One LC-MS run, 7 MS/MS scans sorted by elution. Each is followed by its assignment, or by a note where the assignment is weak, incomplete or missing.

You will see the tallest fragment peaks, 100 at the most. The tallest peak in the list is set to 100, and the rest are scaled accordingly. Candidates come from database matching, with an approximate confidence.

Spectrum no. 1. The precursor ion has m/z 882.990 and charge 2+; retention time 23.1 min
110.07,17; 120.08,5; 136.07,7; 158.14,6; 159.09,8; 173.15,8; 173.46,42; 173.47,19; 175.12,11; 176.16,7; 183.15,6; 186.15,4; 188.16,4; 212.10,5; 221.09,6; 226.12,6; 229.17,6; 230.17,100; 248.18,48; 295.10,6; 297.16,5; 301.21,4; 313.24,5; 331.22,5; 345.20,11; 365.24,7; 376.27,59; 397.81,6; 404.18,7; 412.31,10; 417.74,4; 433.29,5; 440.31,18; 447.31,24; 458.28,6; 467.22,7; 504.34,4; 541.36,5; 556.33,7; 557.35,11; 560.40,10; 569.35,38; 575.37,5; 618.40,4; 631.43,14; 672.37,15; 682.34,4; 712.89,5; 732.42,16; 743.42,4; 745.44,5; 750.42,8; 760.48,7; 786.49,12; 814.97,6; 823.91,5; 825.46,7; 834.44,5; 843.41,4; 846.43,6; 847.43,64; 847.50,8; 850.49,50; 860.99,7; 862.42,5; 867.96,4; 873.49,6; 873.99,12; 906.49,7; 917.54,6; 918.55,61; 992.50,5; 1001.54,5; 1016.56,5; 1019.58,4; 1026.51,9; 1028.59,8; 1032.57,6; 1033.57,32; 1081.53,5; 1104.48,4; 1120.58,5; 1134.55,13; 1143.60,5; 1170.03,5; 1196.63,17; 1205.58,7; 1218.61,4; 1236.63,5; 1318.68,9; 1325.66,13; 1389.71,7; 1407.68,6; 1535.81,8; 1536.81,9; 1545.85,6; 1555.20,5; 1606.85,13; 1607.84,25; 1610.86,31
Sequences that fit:
1) [TMT6plex]-DLVDAM[Oxidation]NELAAK[TMT6plex] selected as M+1 | 80%
Fragment annotation: intact tag at 230.17 | y1 at 376.27 | prec-CH4SO(2+) at 850.49 | y2 at 447.31 | b4 at 672.37 | y4 at 631.43 | prec-H2O(2+) M+1 at 873.99 | b3 at 557.35 | b1 at 345.20 | y8-CH4SO at 1028.59 | y5 at 760.48 | prec-H2O(2+) at 873.49 | b2 at 458.28 | b5 at 743.42

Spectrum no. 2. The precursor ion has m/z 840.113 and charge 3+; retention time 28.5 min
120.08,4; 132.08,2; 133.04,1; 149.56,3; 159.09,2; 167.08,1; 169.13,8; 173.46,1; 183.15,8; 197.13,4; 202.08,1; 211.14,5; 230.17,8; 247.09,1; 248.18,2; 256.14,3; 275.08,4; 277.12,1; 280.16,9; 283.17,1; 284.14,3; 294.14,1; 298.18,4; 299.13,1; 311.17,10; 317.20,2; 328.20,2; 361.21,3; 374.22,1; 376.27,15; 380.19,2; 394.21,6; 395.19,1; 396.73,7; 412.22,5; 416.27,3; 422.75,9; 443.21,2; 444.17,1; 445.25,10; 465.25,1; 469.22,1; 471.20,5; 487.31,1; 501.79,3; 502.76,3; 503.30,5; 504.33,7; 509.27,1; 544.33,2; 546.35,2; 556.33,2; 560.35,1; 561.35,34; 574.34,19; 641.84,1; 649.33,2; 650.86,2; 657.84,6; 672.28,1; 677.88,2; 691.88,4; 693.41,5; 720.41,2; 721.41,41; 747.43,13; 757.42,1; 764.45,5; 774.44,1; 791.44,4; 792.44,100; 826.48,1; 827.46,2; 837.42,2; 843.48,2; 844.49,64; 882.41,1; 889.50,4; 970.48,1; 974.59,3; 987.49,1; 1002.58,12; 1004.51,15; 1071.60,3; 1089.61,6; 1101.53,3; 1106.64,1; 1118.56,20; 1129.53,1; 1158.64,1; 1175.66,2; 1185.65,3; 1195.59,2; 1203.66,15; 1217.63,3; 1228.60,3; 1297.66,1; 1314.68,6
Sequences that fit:
1) [TMT6plex]-SVSAFAPISNPVNC[Carbamidomethyl]PWGQK[TMT6plex] selected as M+1 | 99%
Mods: a TMT 6/10/11-plex tag on the N-terminus, carbamidomethylation on C14 and a TMT 6/10/11-plex tag on K19 | Intensity explained: 86%
Fragment annotation: b6 at 792.44 | y5 at 844.49 | b5 at 721.41 | y3 at 561.35 | y7 at 1118.56 | b4 at 574.34 | y1 at 376.27 | y6 at 1004.51 | b10 at 1203.66 | y4 at 747.43 | b8 at 1002.58 | int. NPV at 311.17 | y5(2+) at 422.75 | int. PIS-H2O at 280.16 | int. PV-CO at 169.13 | int. PI-CO at 183.15 | intact tag at 230.17 | y2 at 504.33 | y9 at 1314.68 | b9 at 1089.61 | y9(2+) at 657.84 | b3 at 503.30 | int. PVNC[Carbamidomethyl] at 471.20 | a5 at 693.41 | int. PISN at 412.22 | int. PI at 211.14 | a6 at 764.45 | imm(F) at 120.08 | int. NC[Carbamidomethyl] at 275.08 | int. PV at 197.13 | int. PIS at 298.18 | b7 at 889.50 | int. PW-CO at 256.14 | b2 at 416.27 | b10-H2O at 1185.65 | int. PW at 284.14 | b9-H2O at 1071.60 | y7-NH3 at 1101.53 | a8 at 974.59 | y6(2+) at 502.76 | y8 at 1217.63 | imm(W) at 159.09 | y9-NH3(2+) at 649.33 | a10 at 1175.66 | a4 at 546.35 | y5-NH3 at 827.46 | b1 at 317.20 | y3-NH3 at 544.33 | b4-H2O at 556.33 | b6-H2O at 774.44 | int. SN at 202.08 | y2-NH3 at 487.31 | y9-NH3 at 1297.66 | y6-NH3 at 987.49 | int. PWGQ at 469.22 | int. NC[Carbamidomethyl]-CO at 247.09 | int. SNP at 299.13 | int. C[Carbamidomethyl]PW at 444.17 | y4(2+) at 374.22 | imm(C(cam)) at 133.04 | int. PISNP at 509.27

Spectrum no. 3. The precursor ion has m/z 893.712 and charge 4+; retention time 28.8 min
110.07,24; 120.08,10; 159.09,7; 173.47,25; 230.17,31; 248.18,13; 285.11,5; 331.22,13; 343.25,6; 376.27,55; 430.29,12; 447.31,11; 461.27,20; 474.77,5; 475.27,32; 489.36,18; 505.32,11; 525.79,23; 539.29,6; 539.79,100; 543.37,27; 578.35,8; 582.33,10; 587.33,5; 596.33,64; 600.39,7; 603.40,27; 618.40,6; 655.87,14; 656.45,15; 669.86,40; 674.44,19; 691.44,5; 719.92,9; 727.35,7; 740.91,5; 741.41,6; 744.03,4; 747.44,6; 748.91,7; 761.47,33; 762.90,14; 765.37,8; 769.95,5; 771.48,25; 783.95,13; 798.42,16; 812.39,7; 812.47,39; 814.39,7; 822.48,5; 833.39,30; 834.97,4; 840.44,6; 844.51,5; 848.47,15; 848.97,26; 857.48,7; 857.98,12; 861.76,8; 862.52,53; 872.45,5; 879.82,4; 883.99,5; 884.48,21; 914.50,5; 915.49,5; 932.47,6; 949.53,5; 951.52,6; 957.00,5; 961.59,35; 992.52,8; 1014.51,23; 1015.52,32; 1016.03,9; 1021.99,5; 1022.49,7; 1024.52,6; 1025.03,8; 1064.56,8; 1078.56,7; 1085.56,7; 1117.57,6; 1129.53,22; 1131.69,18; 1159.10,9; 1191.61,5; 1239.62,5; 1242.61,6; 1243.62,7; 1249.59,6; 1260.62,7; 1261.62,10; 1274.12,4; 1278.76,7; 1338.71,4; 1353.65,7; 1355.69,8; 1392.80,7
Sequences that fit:
1) [TMT6plex]-ITVGPDHELFWAM[Oxidation]N[Deamidated]GAGHNFGIVTSANIK[TMT6plex] | 98%
Mods: a TMT 6/10/11-plex tag on the N-terminus, oxidation on M13, deamidation on N14 and a TMT 6/10/11-plex tag on K29 | Intensity explained: 63%
Fragment annotation: b8(2+) at 539.79 | b9(2+) at 596.33 | y1 at 376.27 | y6 at 862.52 | b10(2+) at 669.86 | b6 at 812.47 | y7 at 961.59 | y5 at 761.47 | y18-H2O(2+) at 1015.52 | b7(2+) at 475.27 | intact tag at 230.17 | b21(3+) at 833.39 | y3 at 603.40 | b3 at 543.37 | y15-H2O(2+) at 848.97 | imm(H) at 110.07 | y4 at 674.44 | y2 at 489.36 | y9 at 1131.69 | b12(2+) at 798.42 | b11(2+) at 762.90 | y15(2+) at 857.98 | imm(F) at 120.08 | y18-CH4SO(2+) at 992.52 | y18(2+) M+1 at 1025.03 | b19(3+) at 765.37 | b4 at 600.39 | b8 at 1078.56 | b17(2+) M+1 at 1022.49 | y10 at 1278.76 | b18(3+) at 727.35 | imm(W) at 159.09 | b20(3+) at 814.39 | y11 at 1392.80 | y19-CH4SO(2+) at 1085.56 | b1 at 343.25 | y19(2+) at 1117.57 | y18(2+) at 1024.52 | b21(2+) at 1249.59 | b17(2+) at 1021.99 | y16(2+) at 915.49 | b7 at 949.53 | y6-H2O at 844.51 | b9-H2O(2+) at 587.33 | b10 at 1338.71

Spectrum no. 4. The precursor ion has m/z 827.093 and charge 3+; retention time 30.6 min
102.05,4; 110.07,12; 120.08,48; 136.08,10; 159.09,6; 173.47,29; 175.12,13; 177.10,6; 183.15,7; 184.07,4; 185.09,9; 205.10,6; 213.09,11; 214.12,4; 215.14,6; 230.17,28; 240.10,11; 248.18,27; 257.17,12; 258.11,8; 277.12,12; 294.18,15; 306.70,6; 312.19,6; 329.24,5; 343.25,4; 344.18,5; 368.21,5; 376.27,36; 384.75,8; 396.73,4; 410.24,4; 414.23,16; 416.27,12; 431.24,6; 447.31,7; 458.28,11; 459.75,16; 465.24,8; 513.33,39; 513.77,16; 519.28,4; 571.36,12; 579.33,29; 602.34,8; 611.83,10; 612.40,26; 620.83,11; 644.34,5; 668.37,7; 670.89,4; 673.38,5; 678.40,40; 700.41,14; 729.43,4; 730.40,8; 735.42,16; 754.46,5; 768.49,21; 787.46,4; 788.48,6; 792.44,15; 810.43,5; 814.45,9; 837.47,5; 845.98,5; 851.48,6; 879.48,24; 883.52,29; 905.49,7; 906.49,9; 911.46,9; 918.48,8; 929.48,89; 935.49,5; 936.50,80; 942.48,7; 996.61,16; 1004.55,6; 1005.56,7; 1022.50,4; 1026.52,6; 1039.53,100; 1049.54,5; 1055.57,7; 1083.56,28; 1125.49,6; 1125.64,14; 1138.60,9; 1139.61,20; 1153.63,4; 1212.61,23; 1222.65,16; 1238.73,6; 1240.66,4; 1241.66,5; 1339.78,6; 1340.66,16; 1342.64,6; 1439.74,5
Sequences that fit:
1) [TMT6plex]-SVYVGGSGFEQVPDPGAWGLAR selected as M+1 | 99%
Mods: a TMT 6/10/11-plex tag on the N-terminus | Intensity explained: 44%
Fragment annotation: y10 at 1039.53 | b8 at 936.50 | imm(F) at 120.08 | b4 at 678.40 | b3 at 579.33 | b9 at 1083.56 | intact tag at 230.17 | b7 at 879.48 | b10 at 1212.61 | y11 M+1 at 1139.61 | b5 at 735.42 | y8(2+) at 414.23 | b11 at 1340.66 | b6 at 792.44 | y1 at 175.12 | b2 at 416.27 | imm(Y) at 136.08 | y11 at 1138.60 | y5 at 602.34 | y7 at 730.40 | b8-H2O at 918.48 | y9 at 942.48 | a9 at 1055.57 | imm(W) at 159.09 | a7 at 851.48 | y8-NH3 at 810.43 | b12 at 1439.74 | y6 at 673.38 | y10-NH3 at 1022.50 | int. VGG at 214.12 | imm(E) at 102.05

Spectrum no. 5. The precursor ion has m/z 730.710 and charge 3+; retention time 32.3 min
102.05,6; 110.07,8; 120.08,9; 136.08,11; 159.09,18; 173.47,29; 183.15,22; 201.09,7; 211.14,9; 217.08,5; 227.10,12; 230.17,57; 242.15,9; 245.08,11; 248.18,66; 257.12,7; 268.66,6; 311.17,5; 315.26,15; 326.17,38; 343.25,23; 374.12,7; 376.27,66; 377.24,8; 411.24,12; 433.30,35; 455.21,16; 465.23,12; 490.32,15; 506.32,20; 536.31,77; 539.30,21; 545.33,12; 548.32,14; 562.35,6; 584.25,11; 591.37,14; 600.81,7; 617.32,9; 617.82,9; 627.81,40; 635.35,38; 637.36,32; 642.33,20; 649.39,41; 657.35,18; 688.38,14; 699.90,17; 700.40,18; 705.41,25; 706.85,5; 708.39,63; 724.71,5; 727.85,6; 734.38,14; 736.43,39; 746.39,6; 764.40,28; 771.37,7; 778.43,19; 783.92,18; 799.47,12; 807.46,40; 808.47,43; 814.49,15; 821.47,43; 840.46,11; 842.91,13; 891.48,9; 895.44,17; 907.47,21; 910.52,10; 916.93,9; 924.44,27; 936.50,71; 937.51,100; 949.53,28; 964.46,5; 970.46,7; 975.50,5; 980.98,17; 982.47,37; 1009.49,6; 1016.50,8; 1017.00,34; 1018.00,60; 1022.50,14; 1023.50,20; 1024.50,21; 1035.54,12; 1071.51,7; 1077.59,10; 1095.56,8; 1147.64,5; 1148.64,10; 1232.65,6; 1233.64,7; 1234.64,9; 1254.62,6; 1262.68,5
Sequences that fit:
1) [TMT6plex]-LYMVAEPLDEELC[Carbamidomethyl]K[TMT6plex] + a sodium ion in place of a proton (+21.982 Da) (site open) | 90%
Fragment annotation: y2 at 536.31 | b6 at 936.50 | y1 at 376.27 | intact tag at 230.17 | y3 at 649.39 | b5 at 807.46 | y8(2+) at 627.81 | b4 at 736.43 | b3 at 637.36 | y13(2+) at 924.44 | b1 at 343.25 | y5 at 907.47 | b2 at 506.32 | y4 at 778.43 | a1 at 315.26 | y12(2+) at 842.91 | imm(Y) at 136.08 | prec(2+) at 1095.56 | y10(2+) at 727.85 | y8 at 1254.62 | imm(E) at 102.05 | y2(2+) at 268.66 | prec-H2O(3+) at 724.71

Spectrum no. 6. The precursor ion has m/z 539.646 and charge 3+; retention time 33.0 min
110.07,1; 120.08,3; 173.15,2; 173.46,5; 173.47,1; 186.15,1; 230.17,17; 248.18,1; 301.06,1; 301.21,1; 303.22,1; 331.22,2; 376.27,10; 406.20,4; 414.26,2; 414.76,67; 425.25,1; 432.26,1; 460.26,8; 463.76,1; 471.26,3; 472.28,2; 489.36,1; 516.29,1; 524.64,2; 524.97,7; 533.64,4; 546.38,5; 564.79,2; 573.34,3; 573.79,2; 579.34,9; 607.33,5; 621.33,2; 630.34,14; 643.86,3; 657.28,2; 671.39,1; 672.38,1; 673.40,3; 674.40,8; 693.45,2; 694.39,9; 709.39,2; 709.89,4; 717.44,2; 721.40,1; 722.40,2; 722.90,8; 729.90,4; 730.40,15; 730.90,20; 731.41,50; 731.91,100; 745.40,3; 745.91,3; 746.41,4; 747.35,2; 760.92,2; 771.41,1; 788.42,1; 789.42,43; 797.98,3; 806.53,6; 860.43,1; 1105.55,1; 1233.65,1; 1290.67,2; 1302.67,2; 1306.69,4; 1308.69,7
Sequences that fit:
1) [TMT6plex]-TEITDLFGIK[TMT6plex] + a sodium ion in place of a proton (+21.982 Da) (site open) | 40%
Fragment annotation: intact tag at 230.17 | y1 at 376.27 | y8(2+) at 579.34 | b4 at 674.40 | b2 at 460.26 | y5 at 806.53 | y3 at 546.38 | prec-H2O(3+) at 533.64 | imm(F) at 120.08 | y9(2+) at 643.86 | b3 at 573.34 | y4 at 693.45 | b1 at 331.22 | y6(2+) at 472.28 | a2 at 432.26 | y2 at 489.36 | a1 at 303.22 | y6-NH3(2+) at 463.76

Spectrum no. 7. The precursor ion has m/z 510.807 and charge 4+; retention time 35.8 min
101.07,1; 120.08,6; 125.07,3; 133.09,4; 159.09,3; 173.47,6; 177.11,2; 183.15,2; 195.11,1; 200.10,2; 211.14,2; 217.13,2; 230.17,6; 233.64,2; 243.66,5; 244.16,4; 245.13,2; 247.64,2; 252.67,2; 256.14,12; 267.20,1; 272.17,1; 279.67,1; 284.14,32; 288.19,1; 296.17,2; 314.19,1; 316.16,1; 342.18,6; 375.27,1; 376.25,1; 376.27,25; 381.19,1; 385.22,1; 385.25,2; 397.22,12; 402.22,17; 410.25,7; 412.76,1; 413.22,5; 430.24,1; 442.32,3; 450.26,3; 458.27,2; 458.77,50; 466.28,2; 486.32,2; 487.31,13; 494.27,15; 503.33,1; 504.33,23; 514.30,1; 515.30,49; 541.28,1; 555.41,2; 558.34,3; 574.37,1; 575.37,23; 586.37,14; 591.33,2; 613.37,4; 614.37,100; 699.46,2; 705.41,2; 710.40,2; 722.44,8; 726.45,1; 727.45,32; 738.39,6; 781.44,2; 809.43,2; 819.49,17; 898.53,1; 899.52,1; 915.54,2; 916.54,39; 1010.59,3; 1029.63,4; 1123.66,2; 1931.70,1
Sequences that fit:
1) [TMT6plex]-GDLVIPWLPPFAQK[TMT6plex] selected as M+1 | 99%
Mods: a TMT 6/10/11-plex tag on the N-terminus and a TMT 6/10/11-plex tag on K14 | Intensity explained: 90%
Fragment annotation: b4 at 614.37 | y6(2+) at 458.77 | b3 at 515.30 | y6 at 916.54 | b5 at 727.45 | int. PW at 284.14 | y1 at 376.27 | y2 at 504.33 | y3 at 575.37 | y5 at 819.49 | b2 at 402.22 | int. PWLP at 494.27 | a4 at 586.37 | a3 at 487.31 | int. PW-CO at 256.14 | int. IPW at 397.22 | y4 at 722.44 | y5(2+) at 410.25 | imm(F) at 120.08 | int. PPF at 342.18 | int. PWLPPF at 738.39 | intact tag at 230.17 | int. PPFA at 413.22 | y7 at 1029.63 | y2-NH3(2+) at 244.16 | b7 at 1010.59 | y3-NH3 at 558.34 | imm(W) at 159.09 | y6-NH3(2+) at 450.26 | b8 at 1123.66 | y2(2+) at 252.67 | int. PF at 245.13 | int. PF-CO at 217.13 | a5 at 699.46 | int. PWLPP at 591.33 | int. AQ at 200.10 | int. IP-CO at 183.15 | y4-NH3 at 705.41 | y2-H2O at 486.32 | int. IP at 211.14 | int. PFA at 316.16 | int. PPFAQ at 541.28 | int. PP at 195.11 | y6-NH3 at 899.52 | y3-NH3(2+) at 279.67 | y3(2+) at 288.19 | imm(Q) at 101.07

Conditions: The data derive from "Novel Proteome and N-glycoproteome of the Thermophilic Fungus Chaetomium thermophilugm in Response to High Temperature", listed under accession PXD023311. The sample is from Thermochaetoides thermophila. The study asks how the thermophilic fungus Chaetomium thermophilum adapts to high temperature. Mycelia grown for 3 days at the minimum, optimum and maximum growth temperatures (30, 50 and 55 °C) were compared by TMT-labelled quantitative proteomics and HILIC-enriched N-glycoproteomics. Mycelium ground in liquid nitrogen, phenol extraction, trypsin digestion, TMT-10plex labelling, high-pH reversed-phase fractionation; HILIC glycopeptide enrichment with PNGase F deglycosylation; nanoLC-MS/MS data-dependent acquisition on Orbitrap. Experimental condition: strain: CGMCC 3.17990; material: mycelium; medium: CCM medium; time: 3 days growth; temperature: 30, 50 and 55 °C mixed in one TMT set; fraction: 10. Proteins were digested with trypsin. The instrument in this experiment was Q Exactive Plus; ions were fragmented by HCD.